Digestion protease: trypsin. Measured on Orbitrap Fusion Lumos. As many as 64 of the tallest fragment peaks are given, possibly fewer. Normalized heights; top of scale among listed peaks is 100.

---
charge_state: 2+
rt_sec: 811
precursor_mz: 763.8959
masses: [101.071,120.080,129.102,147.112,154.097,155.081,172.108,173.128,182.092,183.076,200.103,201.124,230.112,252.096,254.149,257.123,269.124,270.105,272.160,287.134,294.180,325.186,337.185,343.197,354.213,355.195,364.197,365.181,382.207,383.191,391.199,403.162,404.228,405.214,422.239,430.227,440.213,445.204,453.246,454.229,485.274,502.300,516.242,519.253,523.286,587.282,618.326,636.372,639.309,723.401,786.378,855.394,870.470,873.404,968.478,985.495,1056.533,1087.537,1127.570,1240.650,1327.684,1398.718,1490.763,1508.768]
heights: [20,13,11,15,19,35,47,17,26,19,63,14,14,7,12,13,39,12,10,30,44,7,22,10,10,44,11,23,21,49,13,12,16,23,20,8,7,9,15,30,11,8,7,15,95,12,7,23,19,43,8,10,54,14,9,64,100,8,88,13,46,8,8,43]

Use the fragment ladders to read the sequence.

A neutral mass of 1525.777 Da follows from the precursor at m/z 763.8959 with charge 2+.

Reading the y ions from the C-terminus, with water plus a proton (19.018) as the start:
y1 147.112: +128.094 = K
y2 294.180: +147.068 = F
y3 422.239: +128.059 = Q
y4 523.286: +101.047 = T
y5 636.372: +113.086 = L/I
y6 723.401: +87.029 = S
y7 870.470: +147.069 = F
y8 985.495: +115.025 = D
y9 1056.533: +71.038 = A
y10 1127.570: +71.037 = A
y11 1240.650: +113.080 = L/I
y12 1327.684: +87.034 = S
y13 1398.718: +71.034 = A
MH+ exceeds the last y ion by 128.07, corresponding to Q

From a start of one proton (1.007), the b ions read from the N-terminal end:
b2 200.103: +199.096 = a gap (could be A + Q, in either order)
b3 287.134: +87.031 = S

QASLAADFSITQFK, calculated mass 1525.778 Da, is the peptide that was matched. These steps cannot tell L from I.

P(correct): 0.99
What each peak is: [(101.071, "a(1)"), (120.080, "immonium F"), (129.102, "y(1)-H2O"), (147.112, "y(1)"), (172.108, "a(2)"), (173.128, "internal SL-CO"), (182.092, "b(2)-H2O"), (183.076, "b(2)-NH3"), (200.103, "b(2)"), (201.124, "internal SL"), (230.112, "internal TQ"), (254.149, "internal ASL-H2O"), (269.124, "b(3)-H2O"), (270.105, "b(3)-NH3"), (272.160, "internal ASL"), (287.134, "b(3)"), (294.180, "y(2)"), (325.186, "internal ITQ-H2O"), (343.197, "internal ITQ"), (382.207, "b(4)-H2O"), (383.191, "b(4)-NH3"), (404.228, "y(3)-H2O"), (405.214, "y(3)-NH3"), (422.239, "y(3)"), (430.227, "internal SITQ"), (453.246, "b(5)-H2O"), (454.229, "b(5)-NH3"), (523.286, "y(4)"), (636.372, "y(5)"), (639.309, "b(7)-H2O"), (723.401, "y(6)"), (786.378, "b(8)-H2O"), (870.470, "y(7)"), (873.404, "b(9)-H2O"), (968.478, "y(8)-NH3"), (985.495, "y(8)"), (1056.533, "y(9)"), (1087.537, "b(11)-H2O"), (1127.570, "y(10)"), (1240.650, "y(11)"), (1327.684, "y(12)"), (1398.718, "y(13)")]